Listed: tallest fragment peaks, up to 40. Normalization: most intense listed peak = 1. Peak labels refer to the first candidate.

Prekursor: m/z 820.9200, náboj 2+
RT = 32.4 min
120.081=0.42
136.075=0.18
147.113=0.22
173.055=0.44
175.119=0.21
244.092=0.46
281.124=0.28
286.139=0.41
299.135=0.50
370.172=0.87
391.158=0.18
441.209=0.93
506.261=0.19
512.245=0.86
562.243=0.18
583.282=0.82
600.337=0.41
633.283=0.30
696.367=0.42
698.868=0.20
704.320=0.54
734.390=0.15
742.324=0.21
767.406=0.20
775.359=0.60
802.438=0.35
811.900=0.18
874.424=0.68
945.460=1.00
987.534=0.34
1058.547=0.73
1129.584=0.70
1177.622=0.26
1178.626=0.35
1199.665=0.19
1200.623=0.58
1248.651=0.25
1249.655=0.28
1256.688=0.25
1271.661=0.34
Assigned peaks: y1 +R (175.119), y4 +EEE (562.243), y5 +A (633.283), y6 +A (704.320), y7 +A (775.359), y8 +V (874.424), y9 +A (945.460), y10 +I (1058.547), y11 +A (1129.584), y12 +A (1200.623), y13 +A (1271.661), b3 +[Carbamyl]-PSA (299.135), b4 +A (370.172), b5 +A (441.209), b6 +A (512.245), b7 +A (583.282), b8 +I (696.367), b9 +A (767.406), b3-18 (281.124)
First choice: [Carbamyl]-PSAAAAAIAVAAAEEER - very strong
Mods: carbamylation on the N-terminus
Calculated monoisotopic mass: 1639.8166 Da
Precursor mass error: +5.4 ppm
Bond coverage: 12 of 16
From protein: U3 small nucleolar RNA-associated protein 18 homolog (UTP18, Q9Y5J1)
Residues: 54-70
Precursor neutral mass: 1639.825 Da
Order taken from the database: P1-A3

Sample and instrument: The sample was prepared from Homo sapiens. Sample details: run type: fraction series; strain: HEK293; material: cells; fraction: 03. Proteolysis: trypsin. Fragmented by HCD.